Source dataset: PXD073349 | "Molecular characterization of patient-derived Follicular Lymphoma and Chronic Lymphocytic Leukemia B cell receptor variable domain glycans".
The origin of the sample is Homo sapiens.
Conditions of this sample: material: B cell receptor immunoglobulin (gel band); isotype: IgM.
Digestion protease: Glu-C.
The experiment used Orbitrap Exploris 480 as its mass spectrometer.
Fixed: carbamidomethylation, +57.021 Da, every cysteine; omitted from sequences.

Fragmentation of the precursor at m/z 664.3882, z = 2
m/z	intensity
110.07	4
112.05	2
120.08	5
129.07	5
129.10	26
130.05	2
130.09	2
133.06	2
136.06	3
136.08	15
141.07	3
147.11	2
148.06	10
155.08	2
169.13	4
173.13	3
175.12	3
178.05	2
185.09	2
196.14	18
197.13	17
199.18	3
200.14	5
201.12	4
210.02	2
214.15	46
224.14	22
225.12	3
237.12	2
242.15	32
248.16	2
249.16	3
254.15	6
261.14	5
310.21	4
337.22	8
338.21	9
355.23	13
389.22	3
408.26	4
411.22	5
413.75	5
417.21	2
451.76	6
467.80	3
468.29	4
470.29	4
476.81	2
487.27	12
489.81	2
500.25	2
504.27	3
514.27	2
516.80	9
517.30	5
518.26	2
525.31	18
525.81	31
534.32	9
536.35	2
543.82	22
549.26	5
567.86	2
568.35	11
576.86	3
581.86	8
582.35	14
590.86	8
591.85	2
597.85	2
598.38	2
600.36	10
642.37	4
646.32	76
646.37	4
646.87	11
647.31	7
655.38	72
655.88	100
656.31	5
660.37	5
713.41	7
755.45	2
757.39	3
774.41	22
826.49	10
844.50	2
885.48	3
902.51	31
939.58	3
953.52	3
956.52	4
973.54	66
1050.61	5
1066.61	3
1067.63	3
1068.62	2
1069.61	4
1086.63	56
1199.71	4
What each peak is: y1 148.06, y2 261.14, y4 504.27, y5 660.37, y6 774.41, y7 902.51, y7^2+ 451.76, y8 973.54, y8^2+ 487.27, y9 1086.63, y9^2+ 543.82, y10 1199.71, y10^2+ 600.36, b2 242.15, b3 355.23, b8^2+ 476.81, b9 1067.63, b9^2+ 534.32, b10^2+ 590.86, y1-H2O 130.05, y6-NH3 757.39, y7-NH3 885.48, y8-NH3 956.52, y9-H2O 1068.62, y9-NH3 1069.61, y10-NH3^2+ 591.85, b2-H2O 224.14, b2-NH3 225.12, b3-H2O 337.22, b3-NH3 338.21, b4-H2O 408.26, b5-H2O 536.35, b8-H2O^2+ 467.80, b8-NH3^2+ 468.29, b9-NH3 1050.61, b9-H2O^2+ 525.31, b9-NH3^2+ 525.81, b10-H2O^2+ 581.86, b10-NH3^2+ 582.35, a2 214.15, precursor-H2O^2+ 655.38, precursor-NH3^2+ 655.88, AK internal 200.14, NRKD internal 514.27
Candidate: QLIAKNRKDIE, very strong
Molecular formula: C57H102N18O18 | Monoisotopic mass: 1326.7619 Da | Precursor mass error: -0.1 ppm | Protein match: Keratin, type I cytoskeletal 9 (KRT9, P35527) | Measured neutral mass: 1326.762 Da